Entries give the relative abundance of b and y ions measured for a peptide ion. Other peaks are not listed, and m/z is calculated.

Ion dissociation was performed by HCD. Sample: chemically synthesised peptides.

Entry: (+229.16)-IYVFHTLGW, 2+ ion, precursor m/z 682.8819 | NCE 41
```text
ion at 205.097, 4 "y1"
ion at 262.119, 8 "y2"
ion at 343.254, 19 "b1"
ion at 445.260, 9 "b5++"
ion at 495.784, 8 "b6++"
ion at 506.318, 47 "b2"
ion at 580.837, 1 "b8++"
ion at 605.386, 91 "b3"
ion at 752.454, 100 "b4"
ion at 889.513, 2 "b5"
```

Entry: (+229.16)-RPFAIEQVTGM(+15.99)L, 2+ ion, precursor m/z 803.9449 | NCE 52
```text
ion at 132.102, 16 "y1"
ion at 279.137, 13 "y2"
ion at 386.271, 100 "b1"
ion at 472.282, 69 "b6++"
ion at 483.324, 6 "b2"
ion at 536.311, 31 "b7++"
ion at 630.393, 27 "b3"
ion at 701.430, 39 "b4"
ion at 814.514, 16 "b5"
ion at 943.556, 54 "b6"
ion at 1071.615, 13 "b7"
```

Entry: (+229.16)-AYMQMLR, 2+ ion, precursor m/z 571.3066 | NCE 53
```text
ion at 175.119, 57 "y1"
ion at 288.203, 7 "y2"
ion at 301.207, 71 "b1"
ion at 419.243, 4 "y3"
ion at 464.271, 100 "b2"
ion at 547.302, 2 "y4"
ion at 595.311, 38 "b3"
ion at 678.343, 3 "y5"
ion at 723.370, 12 "b4"
```

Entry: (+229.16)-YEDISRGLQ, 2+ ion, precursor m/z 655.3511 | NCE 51
```text
ion at 147.076, 26 "y1"
ion at 260.160, 3 "y2"
ion at 393.234, 16 "b1"
ion at 473.283, 3 "y4"
ion at 522.276, 21 "b2"
ion at 560.315, 3 "y5"
ion at 637.303, 100 "b3"
ion at 673.399, 8 "y6"
ion at 750.387, 6 "b4"
ion at 788.426, 2 "y7"
ion at 837.419, 4 "b5"
ion at 917.469, 1 "y8"
```

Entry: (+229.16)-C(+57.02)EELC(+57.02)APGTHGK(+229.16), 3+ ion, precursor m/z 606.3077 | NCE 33
```text
ion at 285.682, 45 "y3++"
ion at 336.206, 11 "y4++"
ion at 364.716, 5 "y5++"
ion at 376.276, 10 "y1"
ion at 390.201, 3 "b1"
ion at 413.243, 100 "y6++"
ion at 433.297, 52 "y2"
ion at 448.761, 14 "y7++"
ion at 519.243, 6 "b2"
ion at 528.777, 5 "y8++"
ion at 570.356, 28 "y3"
ion at 648.286, 19 "b3"
ion at 649.840, 2 "y10++"
ion at 671.404, 5 "y4"
ion at 692.813, 5 "b10++"
ion at 714.361, 2 "y11++"
ion at 721.324, 2 "b11++"
ion at 728.425, 13 "y5"
ion at 761.370, 23 "b4"
ion at 825.478, 29 "y6"
ion at 896.515, 3 "y7"
ion at 921.401, 23 "b5"
ion at 992.438, 34 "b6"
ion at 1056.546, 2 "y8"
ion at 1146.512, 2 "b8"
ion at 1247.560, 6 "b9"
```

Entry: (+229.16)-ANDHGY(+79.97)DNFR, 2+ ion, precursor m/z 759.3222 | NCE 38
```text
ion at 175.119, 52 "y1"
ion at 301.207, 20 "b1"
ion at 322.187, 14 "y2"
ion at 362.682, 8 "b5++"
ion at 415.250, 17 "b2"
ion at 436.230, 68 "y3"
ion at 484.197, 7 "b6++"
ion at 530.277, 100 "b3"
ion at 541.711, 13 "b7++"
ion at 551.257, 3 "y4"
ion at 598.732, 20 "b8++"
ion at 667.336, 19 "b4"
ion at 672.266, 3 "b9++"
ion at 724.358, 6 "b5"
ion at 851.308, 13 "y6"
ion at 988.367, 56 "y7"
ion at 1082.414, 13 "b7"
ion at 1196.457, 4 "b8"
ion at 1217.437, 6 "y9"
ion at 1343.526, 10 "b9"
```

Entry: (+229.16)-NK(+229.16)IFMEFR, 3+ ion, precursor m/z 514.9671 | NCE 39
```text
ion at 175.119, 38 "y1"
ion at 322.187, 100 "y2"
ion at 344.213, 9 "b1"
ion at 351.239, 21 "b2++"
ion at 407.781, 22 "b3++"
ion at 451.230, 1 "y3"
ion at 481.315, 53 "b4++"
ion at 546.836, 44 "b5++"
ion at 582.270, 7 "y4"
ion at 600.344, 7 "y7++"
ion at 611.357, 84 "b6++"
ion at 684.891, 15 "b7++"
ion at 701.471, 2 "b2"
ion at 729.339, 12 "y5"
ion at 842.423, 7 "y6"
```

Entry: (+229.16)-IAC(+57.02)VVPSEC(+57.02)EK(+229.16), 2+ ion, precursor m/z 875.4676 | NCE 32
```text
ion at 343.254, 36 "b1"
ion at 376.276, 21 "y1"
ion at 414.291, 21 "b2"
ion at 489.742, 2 "y6++"
ion at 505.318, 6 "y2"
ion at 574.322, 40 "b3"
ion at 665.349, 14 "y3"
ion at 673.390, 52 "b4"
ion at 772.459, 62 "b5"
ion at 794.392, 6 "y4"
ion at 881.424, 6 "y5"
ion at 956.544, 2 "b7"
ion at 978.476, 100 "y6"
ion at 1077.545, 20 "y7"
ion at 1085.586, 4 "b8"
ion at 1176.613, 7 "y8"
ion at 1245.617, 1 "b9"
ion at 1336.644, 8 "y9"
ion at 1374.660, 2 "b10"
ion at 1407.681, 16 "y10"
```

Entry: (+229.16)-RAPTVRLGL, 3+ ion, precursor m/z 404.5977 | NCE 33
```text
ion at 132.102, 42 "y1"
ion at 189.123, 39 "y2"
ion at 193.639, 100 "b1++"
ion at 229.158, 25 "b2++"
ion at 229.658, 4 "y4++"
ion at 277.684, 1 "b3++"
ion at 302.207, 4 "y3"
ion at 328.208, 29 "b4++"
ion at 377.742, 26 "b5++"
ion at 378.242, 26 "y7++"
ion at 413.761, 1 "y8++"
ion at 455.793, 7 "b6++"
ion at 458.309, 23 "y4"
ion at 557.377, 43 "y5"
ion at 658.425, 30 "y6"
ion at 754.477, 3 "b5"
ion at 755.477, 29 "y7"
ion at 826.515, 7 "y8"
```

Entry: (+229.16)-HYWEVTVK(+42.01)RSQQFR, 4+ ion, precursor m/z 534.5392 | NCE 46
```text
ion at 175.119, 32 "y1"
ion at 184.118, 5 "b1++"
ion at 322.187, 4 "y2"
ion at 358.690, 7 "b3++"
ion at 367.229, 100 "b1"
ion at 411.222, 3 "y6++"
ion at 423.211, 6 "b4++"
ion at 450.246, 5 "y3"
ion at 496.275, 5 "y7++"
ion at 530.292, 40 "b2"
ion at 545.809, 5 "y8++"
ion at 578.305, 3 "y4"
ion at 596.333, 13 "y9++"
ion at 645.867, 13 "y10++"
ion at 665.337, 17 "y5"
ion at 710.389, 9 "y11++"
ion at 716.372, 9 "b3"
ion at 845.414, 4 "b4"
```

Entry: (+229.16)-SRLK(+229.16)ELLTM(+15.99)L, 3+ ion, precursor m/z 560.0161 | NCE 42
```text
ion at 132.102, 38 "y1"
ion at 237.155, 20 "b2++"
ion at 279.137, 13 "y2"
ion at 380.185, 6 "y3"
ion at 472.326, 10 "b4++"
ion at 473.303, 32 "b2"
ion at 536.848, 94 "b5++"
ion at 586.387, 10 "b3"
ion at 593.390, 100 "b6++"
ion at 649.932, 87 "b7++"
ion at 700.456, 48 "b8++"
```